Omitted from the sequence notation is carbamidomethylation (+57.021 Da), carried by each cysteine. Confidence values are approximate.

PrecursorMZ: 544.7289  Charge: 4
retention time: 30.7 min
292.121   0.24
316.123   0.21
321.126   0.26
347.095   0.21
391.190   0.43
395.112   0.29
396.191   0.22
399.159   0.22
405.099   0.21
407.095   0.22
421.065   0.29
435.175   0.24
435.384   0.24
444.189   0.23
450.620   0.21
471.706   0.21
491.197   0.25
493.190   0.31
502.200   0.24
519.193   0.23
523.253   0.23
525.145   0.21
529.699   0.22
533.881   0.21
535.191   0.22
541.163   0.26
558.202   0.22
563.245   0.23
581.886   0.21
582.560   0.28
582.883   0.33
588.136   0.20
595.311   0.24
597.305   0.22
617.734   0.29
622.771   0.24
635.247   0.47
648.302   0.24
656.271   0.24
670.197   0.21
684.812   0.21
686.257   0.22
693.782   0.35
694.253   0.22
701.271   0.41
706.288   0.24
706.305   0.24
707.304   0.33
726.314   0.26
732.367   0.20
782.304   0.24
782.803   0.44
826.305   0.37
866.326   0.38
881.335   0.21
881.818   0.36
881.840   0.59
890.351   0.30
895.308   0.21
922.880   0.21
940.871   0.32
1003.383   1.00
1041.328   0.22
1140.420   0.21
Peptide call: IGQVQSYMEHHCNNSTDR
Estimated confidence: 0.85
Formula: C87H134N30O32S2
Monoisotopic mass: 2174.9222 Da
Error: -16.4 ppm
Backbone bonds with an ion: 6 of 17
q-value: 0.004
Measured neutral mass: 2174.886 Da
Order not shown by the fragments: I1-S6, Y7-M8, E9-H10, N13-S15, T16-R18
Matched peaks:
292.121   0.24 = n/a
316.123   0.21 = int NNS
321.126   0.26 = n/a
347.095   0.21 = n/a
391.190   0.43 = y3
395.112   0.29 = n/a
396.191   0.22 = n/a
399.159   0.22 = n/a
405.099   0.21 = n/a
407.095   0.22 = n/a
421.065   0.29 = n/a
435.175   0.24 = n/a
435.384   0.24 = n/a
444.189   0.23 = n/a
450.620   0.21 = n/a
471.706   0.21 = n/a
491.197   0.25 = n/a
493.190   0.31 = y8-H2O 2+
502.200   0.24 = y8 2+
519.193   0.23 = n/a
523.253   0.23 = n/a
525.145   0.21 = n/a
529.699   0.22 = n/a
533.881   0.21 = n/a
535.191   0.22 = n/a
541.163   0.26 = n/a
558.202   0.22 = n/a
563.245   0.23 = n/a
581.886   0.21 = n/a
582.560   0.28 = n/a
582.883   0.33 = n/a
588.136   0.20 = n/a
595.311   0.24 = b6-H2O
597.305   0.22 = n/a
617.734   0.29 = n/a
622.771   0.24 = n/a
635.247   0.47 = y10 2+
648.302   0.24 = n/a
656.271   0.24 = n/a
670.197   0.21 = n/a
684.812   0.21 = n/a
686.257   0.22 = n/a
693.782   0.35 = n/a
694.253   0.22 = n/a
701.271   0.41 = n/a
706.288   0.24 = n/a
706.305   0.24 = y6
707.304   0.33 = n/a
726.314   0.26 = n/a
732.367   0.20 = n/a
782.304   0.24 = y12 2+
782.803   0.44 = y12 2+ isotope
826.305   0.37 = n/a
866.326   0.38 = y7
881.335   0.21 = y14-NH3 2+
881.818   0.36 = n/a
881.840   0.59 = n/a
890.351   0.30 = n/a
895.308   0.21 = n/a
922.880   0.21 = n/a
940.871   0.32 = n/a
1003.383   1.00 = y8
1041.328   0.22 = n/a
1140.420   0.21 = n/a

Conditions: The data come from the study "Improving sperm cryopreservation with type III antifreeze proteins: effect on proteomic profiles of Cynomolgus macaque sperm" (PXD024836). The protease used was trypsin. Instrument | timsTOF Pro.